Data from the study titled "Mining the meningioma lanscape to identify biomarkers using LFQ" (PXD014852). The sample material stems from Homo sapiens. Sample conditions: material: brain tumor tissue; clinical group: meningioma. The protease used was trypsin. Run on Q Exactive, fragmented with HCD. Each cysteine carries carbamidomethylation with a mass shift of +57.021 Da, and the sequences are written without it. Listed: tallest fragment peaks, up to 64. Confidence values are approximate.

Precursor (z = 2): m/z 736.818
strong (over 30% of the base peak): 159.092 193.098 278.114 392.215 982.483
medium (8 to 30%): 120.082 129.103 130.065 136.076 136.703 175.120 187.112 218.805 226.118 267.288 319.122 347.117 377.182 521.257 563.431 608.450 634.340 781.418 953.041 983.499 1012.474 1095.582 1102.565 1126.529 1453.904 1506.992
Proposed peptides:
1. WCNCAFLESSAK, 99%
Calculated monoisotopic mass: 1471.6224 Da; Backbone bonds with an ion: 6 of 11; Source protein: Ras-related protein Rap-1A (RAP1A, P62834); Residues whose order the peaks leave open: W1-C2, C4-A5, S9-K12
Peak identities: y4 (392.215); y5 (521.257); y6 (634.340); y7 (781.418); y9 (1012.474); y10 (1126.529); b2 (347.117); y1-H2O (129.103); a2 (319.122); imm F (120.082); imm W (159.092)